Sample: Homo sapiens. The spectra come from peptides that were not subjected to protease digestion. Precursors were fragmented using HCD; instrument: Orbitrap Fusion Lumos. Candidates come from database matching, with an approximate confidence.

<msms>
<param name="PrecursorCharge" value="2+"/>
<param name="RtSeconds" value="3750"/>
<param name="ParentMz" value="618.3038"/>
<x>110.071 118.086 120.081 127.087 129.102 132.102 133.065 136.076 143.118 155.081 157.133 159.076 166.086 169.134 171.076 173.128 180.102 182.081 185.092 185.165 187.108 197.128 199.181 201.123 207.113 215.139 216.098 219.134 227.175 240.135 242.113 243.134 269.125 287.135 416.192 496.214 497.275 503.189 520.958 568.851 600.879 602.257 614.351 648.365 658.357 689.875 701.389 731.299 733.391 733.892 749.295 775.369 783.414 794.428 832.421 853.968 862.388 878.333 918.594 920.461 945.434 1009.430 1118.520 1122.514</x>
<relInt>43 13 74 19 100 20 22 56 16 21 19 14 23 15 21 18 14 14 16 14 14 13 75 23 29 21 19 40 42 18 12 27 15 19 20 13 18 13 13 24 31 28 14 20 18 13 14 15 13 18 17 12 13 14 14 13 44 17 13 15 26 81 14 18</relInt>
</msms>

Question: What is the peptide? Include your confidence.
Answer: ILM[Oxidation]SYDHVEL
Probability correct: 99%

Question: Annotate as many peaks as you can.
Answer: y8 = 1009.430 | a2 = 199.181 | imm Y = 136.076 | y7 = 862.388 | imm H = 110.071 | b2 = 227.175 | y2-H2O = 243.134 | y8-CH4SO = 945.434 | y1 = 132.102 | y4 = 497.275 | y9 = 1122.514 | y8-H2O++ = 496.214 | internal SYDH = 503.189 | y6 = 775.369

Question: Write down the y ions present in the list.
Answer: y1, y4, y6, y7, y8 and y9.